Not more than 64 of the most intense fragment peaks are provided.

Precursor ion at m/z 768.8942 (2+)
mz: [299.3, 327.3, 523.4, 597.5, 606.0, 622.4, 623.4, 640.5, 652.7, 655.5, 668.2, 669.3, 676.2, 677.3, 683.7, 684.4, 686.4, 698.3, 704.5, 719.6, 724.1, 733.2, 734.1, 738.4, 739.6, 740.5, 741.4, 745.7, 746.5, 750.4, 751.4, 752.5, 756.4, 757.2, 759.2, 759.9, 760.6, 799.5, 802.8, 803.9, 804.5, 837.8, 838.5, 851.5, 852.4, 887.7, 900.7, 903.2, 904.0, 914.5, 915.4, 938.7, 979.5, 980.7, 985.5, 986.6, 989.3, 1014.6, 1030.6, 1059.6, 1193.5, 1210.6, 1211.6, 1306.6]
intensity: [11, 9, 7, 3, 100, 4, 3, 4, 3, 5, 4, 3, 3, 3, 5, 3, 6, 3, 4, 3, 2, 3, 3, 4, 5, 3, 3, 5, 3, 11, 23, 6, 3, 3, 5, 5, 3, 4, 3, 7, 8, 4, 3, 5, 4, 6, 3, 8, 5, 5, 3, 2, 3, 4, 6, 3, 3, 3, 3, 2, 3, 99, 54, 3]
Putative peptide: AVGVPQADLYYQGR - 99%
Modifications: none; Precursor error: +0.4 ppm; Bonds covered: 6 of 13; Neutral mass: 1535.774 Da; Residues whose order the peaks leave open: A1-V4, P5-Q6, Y11-R14
Explained peaks:
ion	m/z
a4	299.3
b4	327.3
y4	523.4
y10++	606.0
y5	686.4
b8	738.4
y6	799.5
b9	851.5
y7	914.5
y7 M+1	915.4
y8	985.5
b10	1014.6
y10	1210.6
y10 M+1	1211.6

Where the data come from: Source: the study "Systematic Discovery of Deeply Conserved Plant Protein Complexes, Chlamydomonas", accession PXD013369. Sample: Chlamydomonas reinhardtii. Experimental condition: run type: fraction series; material: whole cells; fraction: 50. Proteins were digested with trypsin. MS/MS fragmentation: CID. Fragments were measured at unit resolution, so match them within 0.5 m/z.